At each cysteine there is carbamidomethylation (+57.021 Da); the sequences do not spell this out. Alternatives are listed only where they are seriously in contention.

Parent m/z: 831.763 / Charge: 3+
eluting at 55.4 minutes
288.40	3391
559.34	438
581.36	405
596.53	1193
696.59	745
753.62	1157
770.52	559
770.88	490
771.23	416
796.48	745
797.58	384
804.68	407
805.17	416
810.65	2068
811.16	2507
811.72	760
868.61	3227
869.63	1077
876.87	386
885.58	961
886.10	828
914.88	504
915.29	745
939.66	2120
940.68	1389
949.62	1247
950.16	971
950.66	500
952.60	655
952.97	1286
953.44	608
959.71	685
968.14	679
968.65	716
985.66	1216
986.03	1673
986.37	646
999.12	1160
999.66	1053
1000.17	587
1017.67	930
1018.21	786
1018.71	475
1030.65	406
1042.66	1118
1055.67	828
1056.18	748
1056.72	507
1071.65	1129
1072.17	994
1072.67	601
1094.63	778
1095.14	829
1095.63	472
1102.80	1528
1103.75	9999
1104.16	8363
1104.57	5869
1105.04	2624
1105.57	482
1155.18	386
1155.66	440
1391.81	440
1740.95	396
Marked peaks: 288.40 [y2 +IR]; 753.62 [y7]; 868.61 [y8 +N[Deamidated]]; 939.66 [y9 +A]; 1102.80 [y10 +Y]; 885.58 [y15++]; 949.62 [y16++ +K]; 999.12 [y17++ +V]; 1055.67 [y18++ +L]; 1155.18 [y20++ +AQ]; 596.53 [b6]; 1391.81 [b12]; 1740.95 [b15 +YAN[Deamidated]]; 968.14 [b17++ +GH]; 1017.67 [b18++ +V]; 1103.75 [b20++ +GD]; 869.63 [y8 isotope]; 940.68 [y9 isotope]
Proposed sequence: IAAQLVKPFM[Oxidation]FEYAN[Deamidated]GHVGDIR 0.98
PTMs: oxidation on M10 and deamidation on N15
Molecular formula: C114H173N29O32S
Theoretical neutral mass: 2492.2522 Da
Share of listed intensity explained: 39%
Backbone bonds with an ion: 12 of 21

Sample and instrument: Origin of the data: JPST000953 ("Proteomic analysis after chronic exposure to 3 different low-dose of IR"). The study examines how chronic exposure to low-dose ionizing radiation changes the whole-body proteome of medaka fish. Fish were exposed for 190 days to one of three dose rates (2.25, 21.01 or 204.3 mGy/day), and whole-body proteomes were analysed. Digested with trypsin. MS2 resolution: low (0.5 m/z tolerance).